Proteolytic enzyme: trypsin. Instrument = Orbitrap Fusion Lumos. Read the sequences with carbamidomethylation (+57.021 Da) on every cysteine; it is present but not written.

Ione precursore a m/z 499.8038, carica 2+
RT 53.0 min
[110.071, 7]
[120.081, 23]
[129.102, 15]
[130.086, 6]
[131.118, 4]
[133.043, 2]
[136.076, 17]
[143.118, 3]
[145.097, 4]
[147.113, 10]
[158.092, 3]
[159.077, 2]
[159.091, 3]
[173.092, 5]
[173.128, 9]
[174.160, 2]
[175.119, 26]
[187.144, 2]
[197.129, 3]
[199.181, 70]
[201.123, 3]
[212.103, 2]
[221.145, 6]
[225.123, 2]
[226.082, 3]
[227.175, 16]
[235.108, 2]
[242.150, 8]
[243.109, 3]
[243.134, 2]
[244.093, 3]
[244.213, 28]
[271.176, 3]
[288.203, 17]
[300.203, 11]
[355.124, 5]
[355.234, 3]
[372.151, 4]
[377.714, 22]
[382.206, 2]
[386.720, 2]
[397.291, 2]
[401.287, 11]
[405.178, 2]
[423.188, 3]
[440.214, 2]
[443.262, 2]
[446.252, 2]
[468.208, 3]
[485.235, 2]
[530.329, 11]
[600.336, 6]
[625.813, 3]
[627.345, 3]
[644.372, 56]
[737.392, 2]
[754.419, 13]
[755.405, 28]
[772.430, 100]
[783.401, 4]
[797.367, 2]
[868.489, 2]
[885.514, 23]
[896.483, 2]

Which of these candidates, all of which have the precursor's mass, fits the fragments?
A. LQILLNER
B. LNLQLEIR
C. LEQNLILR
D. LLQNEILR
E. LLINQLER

D.

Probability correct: 0.99
Ion assignments: y1 at 175.119 | y2 at 288.203 | y3 at 401.287 | y4 at 530.329 | y5 at 644.372 | y6 at 772.430 | y6++ at 386.720 | y7 at 885.514 | y7++ at 443.262 | b2 at 227.175 | b3 at 355.234 | y1-NH3 at 158.092 | y2-NH3 at 271.176 | y5-NH3 at 627.345 | y6-H2O at 754.419 | y6-NH3 at 755.405 | y6-H2O++ at 377.714 | y7-NH3 at 868.489 | a2 at 199.181 | int. EI-H2O at 225.123 | int. NE-H2O at 226.082 | int. LQ at 242.150 | int. QN at 243.109 | int. EI at 243.134 | int. NE at 244.093 | int. QNE at 372.151 | int. LQNE at 485.235